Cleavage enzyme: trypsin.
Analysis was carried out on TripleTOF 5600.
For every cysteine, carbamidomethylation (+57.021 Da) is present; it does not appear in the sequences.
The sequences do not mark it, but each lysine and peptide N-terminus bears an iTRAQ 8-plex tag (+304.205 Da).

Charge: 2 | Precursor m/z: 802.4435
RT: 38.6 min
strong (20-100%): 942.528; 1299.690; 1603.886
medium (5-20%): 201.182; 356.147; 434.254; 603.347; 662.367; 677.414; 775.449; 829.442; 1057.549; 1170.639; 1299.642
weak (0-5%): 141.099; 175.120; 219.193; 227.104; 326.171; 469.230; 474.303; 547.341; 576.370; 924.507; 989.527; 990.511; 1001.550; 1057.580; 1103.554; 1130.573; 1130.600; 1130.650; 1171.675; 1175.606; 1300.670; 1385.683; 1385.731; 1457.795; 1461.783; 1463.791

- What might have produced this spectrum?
  1) ELDLPEELVSR (confidence 0.99)

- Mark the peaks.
  175.12 y1, 474.30 y4, 603.35 y5, 829.44 y7, 942.53 y8, 1057.55 y9, 1170.64 y10, 434.25 b1, 547.34 b2, 662.37 b3, 775.45 b4, 1001.55 b6, 1130.60 b7, 924.51 y8-H2O, 1603.89 precursor, 326.17 DLP internal, 356.15 PEE internal, 469.23 LPEE internal

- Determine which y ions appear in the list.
  y1, y4, y5, y7, y8, y9 and y10.

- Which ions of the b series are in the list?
  b1, b2, b3, b4, b6 and b7.

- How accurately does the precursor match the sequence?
  theoretical_mz=802.4459; error=-2.9 ppm.

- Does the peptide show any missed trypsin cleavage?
  The peptide contains none.